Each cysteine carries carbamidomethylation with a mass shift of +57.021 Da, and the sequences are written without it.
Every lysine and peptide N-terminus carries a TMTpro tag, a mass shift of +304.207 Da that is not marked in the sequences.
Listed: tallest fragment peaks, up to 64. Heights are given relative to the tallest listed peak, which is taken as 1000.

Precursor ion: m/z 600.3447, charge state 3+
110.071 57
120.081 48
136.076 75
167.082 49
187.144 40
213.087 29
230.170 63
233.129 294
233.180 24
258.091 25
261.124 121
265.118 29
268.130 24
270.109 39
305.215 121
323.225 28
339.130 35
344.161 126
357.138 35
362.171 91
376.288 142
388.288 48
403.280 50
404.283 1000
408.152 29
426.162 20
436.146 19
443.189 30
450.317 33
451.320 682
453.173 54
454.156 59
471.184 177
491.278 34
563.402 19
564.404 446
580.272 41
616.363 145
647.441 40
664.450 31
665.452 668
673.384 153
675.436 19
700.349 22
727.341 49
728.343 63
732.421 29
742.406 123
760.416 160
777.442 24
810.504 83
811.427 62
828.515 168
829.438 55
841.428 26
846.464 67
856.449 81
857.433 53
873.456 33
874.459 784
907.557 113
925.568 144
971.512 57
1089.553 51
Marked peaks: 451.320: y(1), 564.404: y(2), 665.452: y(3), 828.515: y(4), 925.568: y(5), 404.283: b(1), 616.363: b(3), 673.384: b(4), 760.416: b(5), 874.459: b(6), 971.512: b(7), 647.441: y(3)-H2O, 810.504: y(4)-H2O, 907.557: y(5)-H2O, 742.406: b(5)-H2O, 856.449: b(6)-H2O, 857.433: b(6)-NH3, 376.288: a(1), 732.421: a(5), 846.464: a(6), 213.087: int PN(deam), 233.129: int PY-CO, 261.124: int PY, 265.118: int YT, 270.109: int PN(deam)G, 344.161: int PYT-H2O, 357.138: int PN(deam)GS, 362.171: int PYT, 471.184: int PN(deam)GSN, 136.076: imm Y, 305.215: intact tag
Best candidate: VPN(deam)GSNPYTLK - very high, 98%
Monoisotopic mass: 1798.0122 Da; Explained intensity: 83%; Precursor neutral mass: 1798.012 Da; Residues whose order the peaks leave open: P2-N3

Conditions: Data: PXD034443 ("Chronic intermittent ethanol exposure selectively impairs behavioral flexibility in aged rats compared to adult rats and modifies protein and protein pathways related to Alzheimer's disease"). Taxon: Rattus norvegicus. The sample: material: hippocampus; time: young adult (8 weeks old at start); tmt mix: ethanol gavage and water gavage rats; fraction: 6. Digest: trypsin. Instrument for these spectra: Q Exactive HF.